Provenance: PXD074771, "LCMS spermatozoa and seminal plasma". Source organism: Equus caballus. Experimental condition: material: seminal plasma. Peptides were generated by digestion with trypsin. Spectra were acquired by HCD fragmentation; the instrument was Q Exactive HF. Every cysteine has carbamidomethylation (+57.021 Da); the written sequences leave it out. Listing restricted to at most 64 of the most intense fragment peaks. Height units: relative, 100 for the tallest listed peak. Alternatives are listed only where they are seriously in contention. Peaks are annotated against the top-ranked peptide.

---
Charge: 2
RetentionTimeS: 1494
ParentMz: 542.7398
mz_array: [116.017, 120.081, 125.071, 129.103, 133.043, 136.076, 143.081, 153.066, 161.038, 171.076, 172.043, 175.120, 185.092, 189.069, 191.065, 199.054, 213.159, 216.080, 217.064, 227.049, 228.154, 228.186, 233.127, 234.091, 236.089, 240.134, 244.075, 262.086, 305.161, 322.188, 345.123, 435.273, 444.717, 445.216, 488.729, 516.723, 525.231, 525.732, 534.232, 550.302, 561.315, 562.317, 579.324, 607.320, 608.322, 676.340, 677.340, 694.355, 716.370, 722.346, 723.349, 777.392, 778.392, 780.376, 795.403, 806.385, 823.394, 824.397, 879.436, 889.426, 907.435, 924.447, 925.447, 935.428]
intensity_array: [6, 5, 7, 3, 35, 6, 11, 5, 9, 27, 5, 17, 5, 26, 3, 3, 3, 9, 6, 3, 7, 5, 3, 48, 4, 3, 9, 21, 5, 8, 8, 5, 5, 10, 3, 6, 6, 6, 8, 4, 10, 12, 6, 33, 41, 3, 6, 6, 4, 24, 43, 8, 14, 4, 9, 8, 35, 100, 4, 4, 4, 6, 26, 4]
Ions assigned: immonium F 120.081, a1+ 133.043, y1+ 175.120, a2+ 234.091, b2-H2O+ 244.075, b2+ 262.086, y2-NH3+ 305.161, y2+ 322.188, b3-H2O+ 345.123, y3+ 435.273, p-NH3++ 534.232, y4+ 550.302, y5+ 607.320, y6+ 722.346, y7+ 823.394, y8+ 924.447
Shortlist:
* CTTDGS[Formyl]LFR	90%
Modifications: formylation on S6 | Chemical formula: C44H69N13O17S | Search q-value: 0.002